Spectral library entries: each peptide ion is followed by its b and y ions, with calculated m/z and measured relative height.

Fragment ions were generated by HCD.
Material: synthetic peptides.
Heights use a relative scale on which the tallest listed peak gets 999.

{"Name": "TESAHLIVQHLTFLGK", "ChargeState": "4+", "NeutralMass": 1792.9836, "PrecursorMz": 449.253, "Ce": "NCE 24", "peaks": [[147.113, 40, "y1"], [204.134, 70, "y2"], [231.098, 180, "b2"], [263.616, 30, "b5(2+)"], [317.218, 30, "y3"], [320.158, 20, "b6(2+)"], [339.713, 10, "y6(2+)"], [372.865, 40, "b10(3+)"], [408.242, 70, "y7(2+)"], [410.559, 10, "b11(3+)"], [444.242, 40, "b12(3+)"], [464.287, 40, "y4"], [469.282, 190, "y12(3+)"], [472.272, 30, "y8(2+)"], [492.961, 60, "y13(3+)"], [521.806, 120, "y9(2+)"], [521.972, 999, "y14(3+)"], [526.226, 50, "b5"], [558.793, 50, "b10(2+)"], [564.986, 330, "y15(3+)"], [578.348, 120, "y10(2+)"], [615.336, 30, "b11(2+)"], [634.890, 120, "y11(2+)"], [639.310, 10, "b6"], [665.859, 30, "b12(2+)"], [678.419, 110, "y6"], [703.419, 40, "y12(2+)"], [739.394, 10, "b13(2+)"], [752.394, 10, "b7"], [815.477, 60, "y7"], [851.462, 10, "b8"], [943.536, 10, "y8"], [979.521, 20, "b9"]]}

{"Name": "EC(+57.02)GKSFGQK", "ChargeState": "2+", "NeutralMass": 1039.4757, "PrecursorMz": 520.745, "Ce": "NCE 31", "peaks": [[147.113, 789, "y1"], [275.171, 80, "y2"], [290.081, 280, "b2"], [332.193, 130, "y3"], [347.102, 60, "b3"], [376.208, 160, "y7(2+)"], [456.224, 909, "y8(2+)"], [479.261, 250, "y4"], [566.293, 669, "y5"], [694.388, 110, "y6"], [751.410, 999, "y7"], [894.377, 110, "b8"]]}

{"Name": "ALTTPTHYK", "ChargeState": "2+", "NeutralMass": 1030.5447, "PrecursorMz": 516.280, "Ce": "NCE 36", "peaks": [[147.113, 110, "y1"], [185.128, 529, "b2"], [286.176, 90, "b3"], [310.176, 200, "y2"], [323.171, 190, "y5(2+)"], [373.695, 40, "y6(2+)"], [447.235, 370, "y3"], [480.761, 10, "y8(2+)"], [548.283, 140, "y4"], [645.336, 999, "y5"], [746.383, 260, "y6"], [847.431, 500, "y7"], [960.515, 10, "y8"]]}

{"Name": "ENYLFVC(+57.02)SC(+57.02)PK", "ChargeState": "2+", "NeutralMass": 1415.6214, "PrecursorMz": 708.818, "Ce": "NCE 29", "peaks": [[147.113, 20, "y1"], [244.093, 410, "b2"], [244.166, 140, "y2"], [404.196, 90, "y3"], [407.156, 330, "b3"], [449.202, 20, "y7(2+)"], [491.228, 120, "y4"], [520.240, 50, "b4"], [651.259, 470, "y5"], [667.309, 20, "b5"], [750.327, 559, "y6"], [897.396, 999, "y7"], [1010.480, 380, "y8"], [1173.543, 150, "y9"]]}

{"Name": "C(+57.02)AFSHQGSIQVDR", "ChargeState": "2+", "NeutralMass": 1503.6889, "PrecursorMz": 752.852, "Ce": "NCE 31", "peaks": [[175.119, 350, "y1"], [232.075, 470, "b2"], [290.146, 100, "y2"], [379.143, 240, "b3"], [389.214, 110, "y3"], [466.175, 80, "b4"], [517.273, 150, "y4"], [520.268, 529, "y9(2+)"], [563.784, 220, "y10(2+)"], [603.234, 190, "b5"], [630.357, 110, "y5"], [637.318, 330, "y11(2+)"], [672.836, 90, "y12(2+)"], [717.389, 140, "y6"], [731.293, 230, "b6"], [774.410, 999, "y7"], [788.314, 70, "b7"], [902.469, 839, "y8"], [988.431, 30, "b9"], [1039.528, 440, "y9"], [1116.489, 40, "b10"], [1126.560, 450, "y10"], [1273.628, 200, "y11"], [1330.584, 100, "b12"]]}

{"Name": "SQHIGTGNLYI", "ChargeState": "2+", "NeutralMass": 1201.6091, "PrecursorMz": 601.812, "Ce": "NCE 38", "peaks": [[132.102, 200, "y1"], [216.098, 40, "b2"], [295.165, 420, "y2"], [353.157, 999, "b3"], [398.191, 60, "b8(2+)"], [454.733, 40, "b9(2+)"], [466.241, 519, "b4"], [523.262, 140, "b5"], [624.310, 120, "b6"], [681.331, 140, "b7"], [795.374, 969, "b8"], [908.458, 340, "b9"], [1071.522, 10, "b10"]]}

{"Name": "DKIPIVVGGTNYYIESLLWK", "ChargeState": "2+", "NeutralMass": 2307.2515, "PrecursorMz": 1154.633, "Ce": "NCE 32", "peaks": [[147.113, 175, "y1"], [244.129, 824, "b2"], [333.192, 666, "y2"], [357.213, 999, "b3"], [446.276, 245, "y3"], [454.266, 210, "b4"], [559.360, 105, "y4"], [567.350, 210, "b5"], [646.392, 158, "y5"], [666.419, 280, "b6"], [765.487, 175, "b7"], [775.435, 245, "y6"], [976.530, 263, "y17(2+)"], [1051.582, 123, "y8"], [1214.646, 123, "y9"], [1486.758, 245, "y12"], [1543.779, 683, "y13"], [1642.848, 666, "y14"], [1741.916, 368, "y15"], [1952.053, 333, "y17"]]}

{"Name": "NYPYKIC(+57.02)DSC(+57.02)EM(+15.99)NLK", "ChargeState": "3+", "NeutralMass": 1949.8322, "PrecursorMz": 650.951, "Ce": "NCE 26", "peaks": [[147.113, 70, "y1"], [260.197, 60, "y2"], [278.114, 110, "b2"], [374.240, 10, "y3"], [521.275, 20, "y4"], [707.312, 70, "y11(2+)"], [788.844, 110, "y12(2+)"], [810.348, 20, "y6"], [837.370, 999, "y13(2+)"], [897.380, 30, "y7"], [1012.407, 20, "y8"], [1172.438, 50, "y9"], [1285.522, 50, "y10"]]}

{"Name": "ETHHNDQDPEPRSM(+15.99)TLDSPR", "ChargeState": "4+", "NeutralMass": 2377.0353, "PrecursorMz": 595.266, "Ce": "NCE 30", "peaks": [[175.119, 10, "y1"], [272.172, 10, "y2"], [359.204, 150, "y3"], [367.646, 60, "b6(2+)"], [368.156, 30, "b3"], [431.676, 50, "b7(2+)"], [467.898, 200, "y12(3+)"], [474.231, 80, "y4"], [489.189, 190, "b8(2+)"], [505.215, 20, "b4"], [506.240, 10, "y13(3+)"], [537.715, 10, "b9(2+)"], [587.315, 20, "y5"], [588.296, 559, "y10(2+)"], [602.237, 20, "b10(2+)"], [619.258, 20, "b5"], [652.817, 70, "y11(2+)"], [670.969, 20, "y17(3+)"], [688.362, 10, "y6"], [701.343, 999, "y12(2+)"], [716.656, 10, "y18(3+)"], [734.285, 50, "b6"], [750.338, 20, "y19(3+)"], [758.857, 100, "y13(2+)"], [822.886, 20, "y14(2+)"], [862.344, 20, "b7"], [977.371, 80, "b8"]]}

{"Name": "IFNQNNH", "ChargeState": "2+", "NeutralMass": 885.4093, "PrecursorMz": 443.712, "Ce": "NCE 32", "peaks": [[156.077, 619, "y1"], [261.160, 120, "b2"], [270.120, 370, "y2"], [384.163, 589, "y3"], [512.221, 210, "y4"], [626.264, 999, "y5"], [773.333, 819, "y6"]]}

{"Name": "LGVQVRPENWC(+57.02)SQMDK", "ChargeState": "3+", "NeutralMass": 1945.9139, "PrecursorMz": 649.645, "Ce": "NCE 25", "peaks": [[147.113, 20, "y1"], [171.113, 100, "b2"], [270.181, 120, "b3"], [327.208, 30, "b6(2+)"], [398.240, 60, "b4"], [477.694, 30, "y7(2+)"], [497.308, 30, "b5"], [534.716, 20, "y8(2+)"], [590.317, 20, "b10(2+)"], [608.271, 110, "y5"], [647.763, 30, "y10(2+)"], [725.814, 280, "y11(2+)"], [768.302, 80, "y6"], [775.348, 460, "y12(2+)"], [839.377, 999, "y13(2+)"], [843.398, 20, "b14(2+)"], [888.911, 290, "y14(2+)"], [917.422, 959, "y15(2+)"], [954.381, 20, "y7"]]}

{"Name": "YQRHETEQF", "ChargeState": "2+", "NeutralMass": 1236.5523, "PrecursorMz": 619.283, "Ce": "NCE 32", "peaks": [[166.086, 290, "y1"], [292.129, 120, "b2"], [293.148, 60, "b4(2+)"], [294.145, 160, "y2"], [357.670, 240, "b5(2+)"], [408.193, 500, "b6(2+)"], [448.230, 310, "b3"], [472.715, 869, "b7(2+)"], [524.235, 70, "y4"], [536.744, 999, "b8(2+)"], [537.752, 80, "y8(2+)"], [585.289, 410, "b4"], [714.332, 599, "b5"], [790.337, 50, "y6"], [815.379, 250, "b6"], [944.422, 949, "b7"], [946.438, 220, "y7"], [1072.481, 110, "b8"]]}